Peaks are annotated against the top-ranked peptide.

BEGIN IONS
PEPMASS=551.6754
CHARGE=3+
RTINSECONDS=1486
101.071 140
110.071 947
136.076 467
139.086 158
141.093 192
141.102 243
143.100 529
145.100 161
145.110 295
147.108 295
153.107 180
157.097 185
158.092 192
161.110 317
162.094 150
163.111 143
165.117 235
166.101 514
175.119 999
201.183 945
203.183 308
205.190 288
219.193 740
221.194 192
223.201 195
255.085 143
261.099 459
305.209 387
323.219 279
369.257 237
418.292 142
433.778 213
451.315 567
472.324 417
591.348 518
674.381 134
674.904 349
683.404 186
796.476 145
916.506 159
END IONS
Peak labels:
175.12 y1
472.32 y4
674.38 y6
916.51 y8
369.26 b1 2+
433.78 b2 2+
591.35 b5 2+
683.40 b7 2+
158.09 y1-NH3
674.90 b7-NH3 2+
305.21 intact tag
Candidates:
1) [+304.2054]-K[+304.2054]ELSDIALR (prob. 99%)
Molecular formula: C59[13C]14H129N19[15N]2O21
Theoretical neutral mass: 1652.0082 Da
Precursor error: -2.3 ppm
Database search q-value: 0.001
Order not fixed by the main ion series: S4-D5, I6-A7

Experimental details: Proteins were digested with trypsin. The measurements were made on Q Exactive.